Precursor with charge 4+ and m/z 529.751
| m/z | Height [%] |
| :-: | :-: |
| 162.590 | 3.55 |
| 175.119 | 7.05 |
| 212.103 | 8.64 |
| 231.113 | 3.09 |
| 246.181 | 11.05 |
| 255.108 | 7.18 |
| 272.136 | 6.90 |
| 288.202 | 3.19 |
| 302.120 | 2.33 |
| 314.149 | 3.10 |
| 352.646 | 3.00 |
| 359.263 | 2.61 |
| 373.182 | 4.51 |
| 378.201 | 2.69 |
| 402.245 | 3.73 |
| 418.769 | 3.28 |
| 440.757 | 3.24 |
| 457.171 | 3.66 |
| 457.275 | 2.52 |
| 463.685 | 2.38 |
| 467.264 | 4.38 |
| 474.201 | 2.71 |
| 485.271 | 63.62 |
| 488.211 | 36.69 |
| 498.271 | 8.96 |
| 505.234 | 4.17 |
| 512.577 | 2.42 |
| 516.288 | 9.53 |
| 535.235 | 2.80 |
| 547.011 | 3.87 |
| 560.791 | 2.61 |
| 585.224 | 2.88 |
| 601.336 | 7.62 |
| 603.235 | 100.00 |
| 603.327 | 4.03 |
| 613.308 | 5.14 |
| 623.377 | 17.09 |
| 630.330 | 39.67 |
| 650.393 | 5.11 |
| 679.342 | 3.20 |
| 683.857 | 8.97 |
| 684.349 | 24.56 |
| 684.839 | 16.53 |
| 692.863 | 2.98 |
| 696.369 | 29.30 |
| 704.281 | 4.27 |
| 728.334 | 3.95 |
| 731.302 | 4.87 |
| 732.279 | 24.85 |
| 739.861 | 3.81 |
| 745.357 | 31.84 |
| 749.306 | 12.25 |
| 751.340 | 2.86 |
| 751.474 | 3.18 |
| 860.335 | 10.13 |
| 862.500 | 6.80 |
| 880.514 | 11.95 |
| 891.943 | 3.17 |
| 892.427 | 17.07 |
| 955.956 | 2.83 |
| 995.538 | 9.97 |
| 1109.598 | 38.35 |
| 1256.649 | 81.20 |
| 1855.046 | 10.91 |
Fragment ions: 246.181 y2; 359.263 y3; 623.377 y5; 751.474 y6; 880.514 y7; 440.757 y7 2+; 995.538 y8; 498.271 y8 2+; 1109.598 y9; 1256.649 y10; 692.863 y11 2+; 272.136 b2; 373.182 b3; 488.211 b4; 603.235 b5; 302.120 b5 2+; 732.279 b6; 860.335 b7; 862.500 y7-H2O; 683.857 y11-H2O 2+; 684.349 y11-NH3 2+; 255.108 b2-NH3; 585.224 b5-H2O; 704.281 a6; 378.201 internal-TYL
Peptide matches:
#1 DRTDDEQFNDEKTYLVK | near certain, 99%
PTMs: none | Chemical formula: C90H138N24O35 | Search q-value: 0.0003 | Residues whose order the peaks leave open: D1-R2, T13-Y14, V16-K17
Likely also present: KGEGLPNFDNNNIR, 3+, precursor 529.93. Ions: 175.119 y1; 288.202 y2; 402.245 y3; 485.271 b5; 516.288 y4; 630.330 y5; 696.369 b7; 745.357 y6; 892.427 y7

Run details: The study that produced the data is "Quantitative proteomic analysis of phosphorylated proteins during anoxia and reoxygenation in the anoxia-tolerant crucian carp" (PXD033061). The sample was sourced from Carassius carassius. Conditions of this sample: material: brain; extract: phosphopeptides (TiO2 enrichment). Proteins were digested with trypsin. The instrument used was Q Exactive.